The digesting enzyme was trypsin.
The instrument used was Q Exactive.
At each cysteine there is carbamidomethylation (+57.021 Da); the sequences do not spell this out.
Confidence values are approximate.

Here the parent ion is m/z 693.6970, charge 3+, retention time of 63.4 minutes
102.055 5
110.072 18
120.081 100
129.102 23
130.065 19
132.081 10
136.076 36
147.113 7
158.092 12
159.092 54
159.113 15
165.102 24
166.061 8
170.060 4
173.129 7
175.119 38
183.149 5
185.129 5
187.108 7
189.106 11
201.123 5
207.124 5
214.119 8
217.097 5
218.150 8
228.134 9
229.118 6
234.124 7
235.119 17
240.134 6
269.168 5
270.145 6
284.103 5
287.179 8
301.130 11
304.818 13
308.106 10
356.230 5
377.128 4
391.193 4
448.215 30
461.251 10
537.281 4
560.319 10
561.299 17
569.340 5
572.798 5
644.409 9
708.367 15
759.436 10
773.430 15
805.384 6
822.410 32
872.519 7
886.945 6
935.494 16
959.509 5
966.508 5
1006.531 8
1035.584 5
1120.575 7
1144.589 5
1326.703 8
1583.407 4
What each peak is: 120.081 -> b2-H2O++; 159.092 -> immonium W; 175.119 -> y1; 822.410 -> y7; 448.215 -> y4; 561.299 -> y5; 935.494 -> y8; 708.367 -> y6; 773.430 -> b7; 158.092 -> y1-NH3; 301.130 -> int(WN); 228.134 -> int(QV); 1006.531 -> y9; 214.119 -> int(VN); 1120.575 -> y10; 240.134 -> b2-NH3; 805.384 -> y7-NH3; 959.509 -> b8; 185.129 -> int(AL); 569.340 -> b5; 1144.589 -> b10; 102.055 -> immonium E; 356.230 -> b3; 572.798 -> b10++; 537.281 -> b9++; 391.193 -> y3
Peptide: KQVNVGFWNALNFLGSER - very strong
Matched intensity: 53% | Backbone bonds with an ion: 12 of 17
Apparently also in the isolation window: FCSVEMGSFYLDIIKDR (3+, m/z 694.00): 308.106 -> b2; 644.409 -> y5; 759.436 -> y6; 872.519 -> y7; 1035.584 -> y8; 1326.703 -> y11